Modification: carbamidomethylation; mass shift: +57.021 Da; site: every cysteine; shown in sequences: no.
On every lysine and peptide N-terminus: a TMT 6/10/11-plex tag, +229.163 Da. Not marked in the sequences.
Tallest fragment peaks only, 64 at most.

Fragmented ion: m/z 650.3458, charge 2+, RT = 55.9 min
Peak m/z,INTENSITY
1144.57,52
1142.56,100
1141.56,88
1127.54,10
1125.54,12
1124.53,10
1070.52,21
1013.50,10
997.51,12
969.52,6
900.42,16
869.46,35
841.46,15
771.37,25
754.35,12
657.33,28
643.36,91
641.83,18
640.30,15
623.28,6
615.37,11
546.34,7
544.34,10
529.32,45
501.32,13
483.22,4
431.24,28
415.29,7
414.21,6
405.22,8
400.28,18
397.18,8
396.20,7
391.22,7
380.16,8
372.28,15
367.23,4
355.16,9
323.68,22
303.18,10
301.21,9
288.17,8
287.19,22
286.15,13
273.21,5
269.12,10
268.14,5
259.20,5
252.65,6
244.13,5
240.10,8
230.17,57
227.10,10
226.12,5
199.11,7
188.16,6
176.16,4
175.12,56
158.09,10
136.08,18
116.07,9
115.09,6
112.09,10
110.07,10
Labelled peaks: {"112.09": "imm. R-NH3", "158.09": "y1-NH3", "175.12": "y1", "199.11": "int PE-CO", "227.10": "int PE", "230.17": "cleaved tag", "259.20": "a1", "286.15": "y2-NH3", "287.19": "b1", "303.18": "y2", "355.16": "int PEQ", "372.28": "a2", "400.28": "b2", "414.21": "y3-NH3", "431.24": "y3", "483.22": "int PEQQ", "501.32": "a3", "529.32": "b3", "615.37": "a4", "640.30": "y5-NH3", "641.83": "precursor-NH3++", "643.36": "b4", "657.33": "y5", "754.35": "y6-NH3", "771.37": "y6", "841.46": "a6", "869.46": "b6", "900.42": "y7", "969.52": "a7", "997.51": "b7", "1013.50": "y8"}
Suggested sequence: GLENPEQQR, 99%
Modifications: only the fixed ones; Elemental formula: C51[13C]4H91N16[15N]O19; Mass error: -0.9 ppm; Explained intensity: 56%; Cleavages seen: 7 of 8; Measured neutral mass: 1298.677 Da; Residues the ladder does not order: P5-E6

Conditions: The sample derives from Synechococcus elongatus PCC 7942 = FACHB-805. Sample conditions: strain: PCC 7942; time: dawn; extract: insoluble pellet fraction. The proteins underwent trypsin digestion. MS/MS on Orbitrap Fusion Lumos, fragmentation by HCD.